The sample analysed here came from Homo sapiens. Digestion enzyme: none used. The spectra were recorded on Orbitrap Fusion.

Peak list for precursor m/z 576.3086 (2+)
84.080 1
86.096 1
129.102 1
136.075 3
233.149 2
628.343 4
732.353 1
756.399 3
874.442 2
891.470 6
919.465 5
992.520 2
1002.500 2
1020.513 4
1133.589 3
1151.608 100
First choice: KLRDDQYTL
How sure: confident, 99%
Lower-ranked matches: none in contention
PTMs: none
Chemical formula: C50H82N14O17
Protein match: NudC domain-containing protein 1 (NUDCD1, Q96RS6)
Position in protein: 45-53
Organism: Homo sapiens
Order taken from the database: K1-D5
Peaks accounted for: 84.080 immonium K-NH3, 86.096 immonium L/I, 136.075 immonium Y, 233.149 y2, 628.343 b5, 756.399 b6, 891.470 a7, 919.465 b7, 992.520 a8, 1002.500 b8-H2O, 1020.513 b8, 1151.608 p